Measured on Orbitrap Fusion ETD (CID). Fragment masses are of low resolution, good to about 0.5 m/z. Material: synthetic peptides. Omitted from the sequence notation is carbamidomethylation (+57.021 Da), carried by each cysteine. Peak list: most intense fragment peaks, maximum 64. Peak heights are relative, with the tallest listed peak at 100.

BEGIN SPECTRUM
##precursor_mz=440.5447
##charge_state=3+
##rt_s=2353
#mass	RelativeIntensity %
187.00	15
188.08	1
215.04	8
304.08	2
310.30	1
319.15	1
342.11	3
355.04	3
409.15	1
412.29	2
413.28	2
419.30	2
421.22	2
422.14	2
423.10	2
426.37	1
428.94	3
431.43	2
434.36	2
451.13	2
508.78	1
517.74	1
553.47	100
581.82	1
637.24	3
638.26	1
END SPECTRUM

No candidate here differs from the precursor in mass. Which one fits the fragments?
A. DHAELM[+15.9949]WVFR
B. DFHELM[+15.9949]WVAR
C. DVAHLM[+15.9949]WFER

DVAHLM[+15.9949]WFER, candidate C. For the b and y ions, the match counts are 3 for A, 0 for B and 10 for C.

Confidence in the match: almost certain, 99%
Matched peaks: a2 (187.00), b2 (215.04), b6^2 (342.11), y8^2 (553.47), y4 (637.24), y4 isotope (638.26)